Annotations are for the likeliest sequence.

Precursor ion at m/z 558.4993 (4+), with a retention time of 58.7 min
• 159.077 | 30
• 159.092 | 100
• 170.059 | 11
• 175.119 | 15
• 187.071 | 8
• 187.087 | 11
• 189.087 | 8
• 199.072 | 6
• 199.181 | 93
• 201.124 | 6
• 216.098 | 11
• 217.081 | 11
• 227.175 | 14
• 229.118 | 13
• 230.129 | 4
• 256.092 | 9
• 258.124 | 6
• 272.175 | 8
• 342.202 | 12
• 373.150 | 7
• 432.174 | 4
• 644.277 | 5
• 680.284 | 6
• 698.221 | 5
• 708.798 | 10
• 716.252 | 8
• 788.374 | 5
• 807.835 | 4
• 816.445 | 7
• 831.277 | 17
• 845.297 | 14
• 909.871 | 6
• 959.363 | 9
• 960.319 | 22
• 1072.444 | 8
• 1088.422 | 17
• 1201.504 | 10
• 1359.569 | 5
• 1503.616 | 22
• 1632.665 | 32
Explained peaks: 159.092 -> immonium W | 199.181 -> a2 | 1632.665 -> y11 | 159.077 -> int. DA-CO | 960.319 -> y5 | 1088.422 -> y6 | 175.119 -> y1 | 227.175 -> b2 | 845.297 -> y4 | 229.118 -> int. ID | 342.202 -> b3 | 217.081 -> int. SE | 216.098 -> int. SQ | 708.798 -> y9(2+) | 1201.504 -> y7 | 187.071 -> int. DA | 189.087 -> int. SE-CO | 373.150 -> int. DAW | 201.124 -> int. ID-CO | 258.124 -> int. AW | 199.072 -> int. SE-H2O | 909.871 -> y12(2+) | 698.221 -> y3 | 807.835 -> y11-H2O(2+) | 432.174 -> int. SESQ | 230.129 -> int. AW-CO
Rank 1: LIDAWSESQLKDFC(+305.07)DR
How sure: fairly confident
Modified residues: glutathionylation on C14; Chemical formula: C94H143N25O34S2; Theoretical neutral mass: 2229.9671 Da; Precursor error: +0.5 ppm; Matched intensity: 78%; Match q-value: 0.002; Organism: Sordaria macrospora; Order not fixed by the main ion series: S6-E7, S8-Q9, C14-D15

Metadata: Source species: Sordaria macrospora. The sample: strain: R19027 (wild type); genotype: wild type; genome: PRJNA391581; material: mycelium; time: 7 days; medium: BMM liquid medium; method: trypsin digestion, pH 8. Cleavage enzyme: trypsin.